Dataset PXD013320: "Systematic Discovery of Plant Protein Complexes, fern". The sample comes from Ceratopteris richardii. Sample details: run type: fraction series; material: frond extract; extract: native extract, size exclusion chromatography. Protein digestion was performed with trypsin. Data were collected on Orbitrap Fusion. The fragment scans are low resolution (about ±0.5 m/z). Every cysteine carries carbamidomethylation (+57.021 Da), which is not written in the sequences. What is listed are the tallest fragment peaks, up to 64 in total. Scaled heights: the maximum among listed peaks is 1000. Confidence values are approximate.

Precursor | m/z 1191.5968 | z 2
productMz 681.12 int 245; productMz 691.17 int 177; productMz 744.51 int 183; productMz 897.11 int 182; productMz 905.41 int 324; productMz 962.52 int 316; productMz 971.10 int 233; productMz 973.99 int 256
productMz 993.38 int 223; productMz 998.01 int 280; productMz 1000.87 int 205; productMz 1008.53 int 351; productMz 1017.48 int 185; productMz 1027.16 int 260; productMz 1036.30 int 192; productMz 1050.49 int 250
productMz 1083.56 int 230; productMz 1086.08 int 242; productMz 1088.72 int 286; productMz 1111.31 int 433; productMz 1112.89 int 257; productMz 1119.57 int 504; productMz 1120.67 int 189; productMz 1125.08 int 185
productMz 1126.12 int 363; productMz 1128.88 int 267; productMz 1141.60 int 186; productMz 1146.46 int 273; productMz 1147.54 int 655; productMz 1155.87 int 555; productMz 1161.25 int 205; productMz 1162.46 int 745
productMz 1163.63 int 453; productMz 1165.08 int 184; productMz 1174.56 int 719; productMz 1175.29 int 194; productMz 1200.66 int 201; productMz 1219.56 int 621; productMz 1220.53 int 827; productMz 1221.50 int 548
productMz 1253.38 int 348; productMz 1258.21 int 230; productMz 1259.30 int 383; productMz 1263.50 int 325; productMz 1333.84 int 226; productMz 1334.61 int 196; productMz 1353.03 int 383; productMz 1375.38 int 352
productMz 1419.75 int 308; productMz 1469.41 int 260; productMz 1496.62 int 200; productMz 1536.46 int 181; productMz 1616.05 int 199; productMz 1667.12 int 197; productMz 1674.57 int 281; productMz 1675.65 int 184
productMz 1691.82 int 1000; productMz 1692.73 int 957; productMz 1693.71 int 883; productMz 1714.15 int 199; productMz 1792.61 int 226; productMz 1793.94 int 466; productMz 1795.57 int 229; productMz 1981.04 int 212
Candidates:
1. SEIIFTPDFIGPESLAFDAQGK, 90%
Error: -0.0 ppm
Matched intensity: 28%
Bond coverage: 7 of 21
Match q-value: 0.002
From protein: Strictosidine synthase conserved region domain-containing protein (KP509_36G014700, A0A8T2QC37)
Order not fixed by the main ion series: S1-E2, I4-F5, P7-F9, P12-K22
Fragment matches:
m/z 691.17: b6
m/z 897.11: y17^2
m/z 1027.16: y19^2
m/z 1050.49: b9
m/z 1083.56: y20^2
m/z 1162.46: y11
m/z 1219.56: y12
m/z 1220.53: b11
m/z 1221.50: b11 iso1
m/z 1691.82: y16
m/z 1692.73: y16 iso1
m/z 1792.61: y17